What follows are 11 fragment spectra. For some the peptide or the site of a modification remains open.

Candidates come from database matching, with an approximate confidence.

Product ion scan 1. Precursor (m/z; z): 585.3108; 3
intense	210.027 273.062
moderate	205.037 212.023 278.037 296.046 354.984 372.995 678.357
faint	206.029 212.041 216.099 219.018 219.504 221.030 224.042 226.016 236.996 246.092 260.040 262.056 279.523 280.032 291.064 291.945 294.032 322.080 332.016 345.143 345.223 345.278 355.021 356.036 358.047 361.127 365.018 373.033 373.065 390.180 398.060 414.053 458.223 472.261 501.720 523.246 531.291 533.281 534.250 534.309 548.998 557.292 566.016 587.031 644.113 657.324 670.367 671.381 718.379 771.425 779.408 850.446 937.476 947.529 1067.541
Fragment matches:
345.22,y3 +AVR
531.29,y5 +AD
678.36,y6 +F
779.41,y7 +T
850.45,y8 +A
937.48,y9 +S
345.14,b3 +DTQ
458.22,b4 +L
557.29,b5 +V
670.37,b6 +L
Best candidate: DTQLVLFSATFADAVR, high, 90%

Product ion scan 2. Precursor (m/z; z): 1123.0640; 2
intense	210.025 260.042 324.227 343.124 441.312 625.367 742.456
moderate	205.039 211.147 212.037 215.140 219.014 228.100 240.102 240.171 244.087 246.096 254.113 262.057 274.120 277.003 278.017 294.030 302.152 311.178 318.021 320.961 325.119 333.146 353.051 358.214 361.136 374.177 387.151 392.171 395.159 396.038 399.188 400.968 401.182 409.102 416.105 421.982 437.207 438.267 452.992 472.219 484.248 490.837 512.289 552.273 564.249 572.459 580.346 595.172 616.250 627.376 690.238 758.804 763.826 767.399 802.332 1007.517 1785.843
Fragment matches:
512.29,y4
211.15,b2 +IP
324.23,b3 +I
Best candidate: IPIIENMAHEDELIDDLHK, low, 60%

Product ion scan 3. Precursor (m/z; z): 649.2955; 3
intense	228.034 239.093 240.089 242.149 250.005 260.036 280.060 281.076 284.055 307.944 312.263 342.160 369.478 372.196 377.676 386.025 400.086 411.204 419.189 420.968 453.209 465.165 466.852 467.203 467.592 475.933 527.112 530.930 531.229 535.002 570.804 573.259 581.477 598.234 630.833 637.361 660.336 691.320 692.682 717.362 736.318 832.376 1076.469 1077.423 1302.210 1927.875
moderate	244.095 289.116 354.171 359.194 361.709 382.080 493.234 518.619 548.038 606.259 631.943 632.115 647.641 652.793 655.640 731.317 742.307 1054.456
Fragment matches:
660.34,y5
717.36,y6 +G
832.38,y7 +D
242.15,b2 +QL
493.23,b8 2+
606.26,b10-H2O 2+
Best candidate: QLKENEENEDGNIEER, high, 90%

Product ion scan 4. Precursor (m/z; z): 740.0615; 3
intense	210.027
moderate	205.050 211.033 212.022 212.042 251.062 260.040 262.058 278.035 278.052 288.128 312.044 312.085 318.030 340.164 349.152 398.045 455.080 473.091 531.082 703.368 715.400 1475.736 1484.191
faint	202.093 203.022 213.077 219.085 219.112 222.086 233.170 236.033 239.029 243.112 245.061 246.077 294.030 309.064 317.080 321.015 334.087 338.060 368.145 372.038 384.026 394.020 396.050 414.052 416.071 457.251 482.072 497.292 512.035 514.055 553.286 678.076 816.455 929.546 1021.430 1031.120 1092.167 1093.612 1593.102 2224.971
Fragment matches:
703.37,y6
816.46,y7 +L
929.55,y8 +L
Best candidate: DAPLNLSSTNIYLLNQTVNK, low, 60%

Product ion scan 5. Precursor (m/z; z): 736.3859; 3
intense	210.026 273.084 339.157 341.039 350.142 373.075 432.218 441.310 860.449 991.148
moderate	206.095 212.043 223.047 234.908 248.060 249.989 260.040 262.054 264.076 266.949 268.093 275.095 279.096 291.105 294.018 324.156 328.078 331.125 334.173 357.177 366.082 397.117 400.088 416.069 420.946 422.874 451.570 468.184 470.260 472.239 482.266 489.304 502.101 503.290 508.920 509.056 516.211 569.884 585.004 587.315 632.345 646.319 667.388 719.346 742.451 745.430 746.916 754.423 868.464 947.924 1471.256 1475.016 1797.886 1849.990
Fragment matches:
667.39,y6
754.42,y7 +S
746.92,y13 2+
868.46,y15 2+ +NE
472.24,b4
Best candidate: (ac)-TSQLNELVEFLHSPQPAVR, low, 60%

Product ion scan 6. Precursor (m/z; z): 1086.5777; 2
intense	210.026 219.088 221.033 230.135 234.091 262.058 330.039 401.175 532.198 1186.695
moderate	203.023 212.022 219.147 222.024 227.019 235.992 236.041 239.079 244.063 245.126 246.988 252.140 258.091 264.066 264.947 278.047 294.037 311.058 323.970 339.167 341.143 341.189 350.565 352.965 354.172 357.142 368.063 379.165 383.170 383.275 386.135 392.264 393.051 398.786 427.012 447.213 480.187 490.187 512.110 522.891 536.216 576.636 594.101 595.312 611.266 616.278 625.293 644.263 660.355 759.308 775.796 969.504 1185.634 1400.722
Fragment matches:
1186.70,y10
401.18,b4
383.17,b4-H2O
644.26,b6-NH3
759.31,b7-NH3
Best candidate: NTANM(ox)IDPLPLSVVQQFIR, low, 60%

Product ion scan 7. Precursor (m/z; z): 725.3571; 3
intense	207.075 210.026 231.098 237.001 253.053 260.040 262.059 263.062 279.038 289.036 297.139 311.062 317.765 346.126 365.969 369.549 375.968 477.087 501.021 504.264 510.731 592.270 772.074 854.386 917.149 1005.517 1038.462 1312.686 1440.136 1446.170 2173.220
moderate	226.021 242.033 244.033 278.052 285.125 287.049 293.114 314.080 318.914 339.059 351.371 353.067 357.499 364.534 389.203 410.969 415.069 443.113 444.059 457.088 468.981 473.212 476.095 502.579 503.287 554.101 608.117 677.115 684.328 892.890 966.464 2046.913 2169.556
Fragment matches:
1005.52,y10
966.46,y20-H2O 2+
297.14,b6-NH3 2+
1038.46,b11-H2O
Best candidate: SHANTVGSQSSIPAATNGVGYR, low, 60%

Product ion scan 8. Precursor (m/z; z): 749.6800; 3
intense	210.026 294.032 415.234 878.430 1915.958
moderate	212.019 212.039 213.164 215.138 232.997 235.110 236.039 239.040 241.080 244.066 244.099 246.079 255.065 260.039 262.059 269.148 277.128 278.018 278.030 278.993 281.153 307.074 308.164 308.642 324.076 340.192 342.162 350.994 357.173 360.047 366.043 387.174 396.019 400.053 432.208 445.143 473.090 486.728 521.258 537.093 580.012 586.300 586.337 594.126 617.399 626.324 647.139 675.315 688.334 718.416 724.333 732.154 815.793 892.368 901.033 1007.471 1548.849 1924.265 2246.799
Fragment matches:
878.43,y7
1007.47,y8 +E
688.33,b6
Best candidate: ISMNEIFFEEENFQDINK, low, 60%

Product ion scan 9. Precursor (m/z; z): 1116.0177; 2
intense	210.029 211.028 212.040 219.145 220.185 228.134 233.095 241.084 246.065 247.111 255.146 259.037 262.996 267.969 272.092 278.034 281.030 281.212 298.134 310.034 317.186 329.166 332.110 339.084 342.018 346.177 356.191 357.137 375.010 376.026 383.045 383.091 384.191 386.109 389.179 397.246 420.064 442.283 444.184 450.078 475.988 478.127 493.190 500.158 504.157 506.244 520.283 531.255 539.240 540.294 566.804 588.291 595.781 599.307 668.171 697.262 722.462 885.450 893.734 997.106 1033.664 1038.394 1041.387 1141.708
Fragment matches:
520.28,y4
389.18,y3-H2O
329.17,b3-H2O
444.18,b4-H2O
Best candidate: QAFDEEEYIDLMNIIMEK, low, 60%

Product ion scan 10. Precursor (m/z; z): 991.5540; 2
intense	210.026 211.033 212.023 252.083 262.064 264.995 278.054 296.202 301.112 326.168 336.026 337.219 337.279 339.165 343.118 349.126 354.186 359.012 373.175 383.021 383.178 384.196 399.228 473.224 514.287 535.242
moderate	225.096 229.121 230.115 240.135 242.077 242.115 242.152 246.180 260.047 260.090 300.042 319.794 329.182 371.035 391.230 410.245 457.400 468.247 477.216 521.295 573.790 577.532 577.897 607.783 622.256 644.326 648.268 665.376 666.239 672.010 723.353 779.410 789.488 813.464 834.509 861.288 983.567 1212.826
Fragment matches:
514.29,y5
983.57,y9
399.23,b4
229.12,y2-H2O
468.25,b5-H2O
Best candidate: GLLDSGITIEEVKIPGLDI, low, 60%

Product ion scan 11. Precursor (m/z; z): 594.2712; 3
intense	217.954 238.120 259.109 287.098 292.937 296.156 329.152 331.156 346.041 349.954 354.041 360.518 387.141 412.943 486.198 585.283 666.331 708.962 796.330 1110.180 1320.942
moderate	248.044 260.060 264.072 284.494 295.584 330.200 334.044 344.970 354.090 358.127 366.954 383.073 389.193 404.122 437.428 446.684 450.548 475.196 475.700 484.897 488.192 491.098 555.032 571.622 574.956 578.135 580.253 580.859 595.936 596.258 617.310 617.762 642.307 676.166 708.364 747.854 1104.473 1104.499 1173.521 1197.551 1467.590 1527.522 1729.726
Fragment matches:
1104.47,y10
666.33,y12 2+ +VK
747.85,y13 2+ +Y
287.10,b3 +DGN
1104.50,b10
331.16,y3-H2O
Best candidate: DGNYVKPSQDNVDSKD, high, 90%

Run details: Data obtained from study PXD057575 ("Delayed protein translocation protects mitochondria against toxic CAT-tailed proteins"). The sample originates from Saccharomyces cerevisiae. The protease used was trypsin. The mass spectrometer was impact II. The peak lists were processed by MaxQuant, which moves fragments of known charge to their 1+ m/z.